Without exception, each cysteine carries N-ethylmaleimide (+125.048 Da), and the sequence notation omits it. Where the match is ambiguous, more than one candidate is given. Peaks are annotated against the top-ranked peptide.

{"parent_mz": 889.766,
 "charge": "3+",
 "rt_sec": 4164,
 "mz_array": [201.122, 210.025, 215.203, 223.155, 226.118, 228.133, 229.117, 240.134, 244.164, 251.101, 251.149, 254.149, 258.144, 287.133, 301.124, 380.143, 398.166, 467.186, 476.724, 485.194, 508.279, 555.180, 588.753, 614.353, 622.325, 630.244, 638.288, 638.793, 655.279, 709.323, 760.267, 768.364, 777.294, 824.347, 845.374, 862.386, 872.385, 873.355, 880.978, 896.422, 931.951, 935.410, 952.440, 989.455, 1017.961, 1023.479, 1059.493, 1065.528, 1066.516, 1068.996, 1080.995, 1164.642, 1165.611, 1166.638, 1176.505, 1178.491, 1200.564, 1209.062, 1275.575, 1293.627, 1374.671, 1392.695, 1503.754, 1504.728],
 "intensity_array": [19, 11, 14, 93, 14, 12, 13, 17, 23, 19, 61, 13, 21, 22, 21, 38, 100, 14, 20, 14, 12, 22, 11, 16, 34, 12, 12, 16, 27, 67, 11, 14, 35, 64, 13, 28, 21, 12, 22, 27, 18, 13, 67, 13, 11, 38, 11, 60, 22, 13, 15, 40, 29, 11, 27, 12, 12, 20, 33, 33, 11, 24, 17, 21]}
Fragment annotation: 709.323 y6, 824.347 y7, 952.440 y8, 476.724 y8++, 1065.528 y9, 1293.627 y11, 1392.695 y12, 1023.479 y17++, 1209.062 y21++, 251.149 b2, 508.279 b5, 622.325 b6, 1176.505 b10, 588.753 b10++, 1275.575 b11, 638.288 b11++, 935.410 y8-NH3, 1374.671 y12-H2O, 1200.564 y21-NH3++, 223.155 a2, 201.122 internal-SI, 228.133 internal-IN, 229.117 internal-VE, 240.134 internal-IGS-H2O, 258.144 internal-IGS, 555.180 internal-PNCD, 638.793 b11++ isotope
Candidates, best first:
1. HIGSINPNCDVVEVIKDGYENAR	0.90
Elemental formula: C114H179N33O39S
Matched intensity: 52%
Cleavages seen: 10 of 22
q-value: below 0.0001
Protein: [Pyruvate dehydrogenase (acetyl-transferring)] kinase isozyme 1, mitochondrial (Pdk1, Q63065)
Location: 213-235
Organism: Rattus norvegicus
Residues whose order the peaks leave open: H1-I2, G3-I5, P7-D10, E13-V14, G18-R23

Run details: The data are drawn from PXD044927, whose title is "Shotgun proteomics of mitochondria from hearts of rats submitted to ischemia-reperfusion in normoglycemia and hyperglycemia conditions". Origin (species): Rattus norvegicus. The sample: material: cardiac mitochondria; treatment: ex vivo ischemia-reperfusion; medium: hyperglycemic Krebs-Henseleit buffer. Peptides were generated by digestion with trypsin. Mass spectrometer: Q Exactive HF.